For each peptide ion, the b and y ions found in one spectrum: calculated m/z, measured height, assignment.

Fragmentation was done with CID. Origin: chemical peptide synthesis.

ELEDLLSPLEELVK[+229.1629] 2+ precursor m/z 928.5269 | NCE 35
[372.177,3] = b3
[376.276,41] = y1
[475.344,16] = y2
[487.203,3] = b4
[528.829,11] = y7++
[572.345,5] = y8++
[588.428,8] = y3
[600.288,13] = b5
[628.887,2] = y9++
[685.429,6] = y10++
[713.372,36] = b6
[717.471,13] = y4
[742.942,3] = y11++
[800.404,32] = b7
[807.464,4] = y12++
[846.513,12] = y5
[864.006,8] = y13++
[897.456,30] = b8
[959.597,2] = y6
[1010.540,5] = b9
[1056.650,100] = y7
[1139.583,6] = b10
[1143.682,96] = y8
[1256.766,18] = y9
[1268.626,9] = b11
[1369.850,3] = y10
[1381.710,16] = b12
[1480.778,25] = b13
[1484.877,3] = y11
[1613.920,8] = y12

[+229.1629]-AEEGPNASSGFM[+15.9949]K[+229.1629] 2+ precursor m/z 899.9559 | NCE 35
[301.207,19] = b1
[376.276,19] = y1
[430.250,49] = b2
[451.236,2] = y6++
[523.311,10] = y2
[559.292,100] = b3
[592.303,2] = y9++
[616.314,46] = b4
[620.813,2] = y10++
[670.380,8] = y3
[685.335,1] = y11++
[713.367,1] = b5
[727.401,19] = y4
[814.433,23] = y5
[827.410,24] = b6
[972.502,14] = y7
[985.479,17] = b8
[1072.511,14] = b9
[1086.545,3] = y8
[1129.532,8] = b10
[1183.598,30] = y9
[1240.619,88] = y10
[1276.601,27] = b11
[1369.662,27] = y11
[1423.636,15] = b12
[1498.704,16] = y12

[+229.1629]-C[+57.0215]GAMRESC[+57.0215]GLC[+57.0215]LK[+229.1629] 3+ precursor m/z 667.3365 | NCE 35
[376.276,65] = y1
[390.201,12] = b1
[403.204,9] = b5++
[447.222,9] = b2
[467.725,14] = b6++
[489.360,51] = y2
[490.267,9] = y6++
[511.241,21] = b7++
[518.259,21] = b3
[533.783,9] = y7++
[591.257,16] = b8++
[598.304,7] = y8++
[619.768,26] = b9++
[649.390,100] = y3
[676.355,14] = y9++
[741.875,16] = y10++
[756.325,42] = b11++
[762.474,14] = y4
[777.394,12] = y11++
[805.904,56] = y12++
[812.867,30] = b12++
[819.496,23] = y5
[934.444,5] = b6
[979.527,5] = y6
[1021.476,2] = b7
[1066.559,12] = y7
[1195.601,7] = y8
[1351.702,5] = y9

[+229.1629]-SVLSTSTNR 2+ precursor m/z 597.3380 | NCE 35
[175.119,17] = y1
[289.162,20] = y2
[317.202,63] = b1
[389.706,3] = y7++
[390.210,8] = y3
[416.271,75] = b2
[477.242,13] = y4
[529.355,100] = b3
[578.289,27] = y5
[616.387,54] = b4
[665.321,71] = y6
[717.434,56] = b5
[778.405,100] = y7
[804.466,45] = b6
[877.474,74] = y8
[905.514,27] = b7
[1019.557,65] = b8

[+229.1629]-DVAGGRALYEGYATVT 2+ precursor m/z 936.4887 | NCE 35
[345.197,8] = b1
[444.266,4] = b2
[485.288,1] = b8++
[515.303,4] = b3
[566.819,4] = b9++
[572.324,2] = b4
[631.341,17] = b10++
[659.851,9] = b11++
[740.346,1] = y7
[741.383,31] = b12++
[776.901,50] = b13++
[785.447,4] = b6
[827.425,100] = b14++
[856.484,2] = b7
[876.960,62] = b15++
[969.568,5] = b8
[1132.631,5] = b9
[1261.674,7] = b10
[1300.653,2] = y12
[1318.695,3] = b11
[1357.675,4] = y13
[1428.712,5] = y14
[1481.759,4] = b12
[1527.780,7] = y15
[1552.796,5] = b13
[1653.843,2] = b14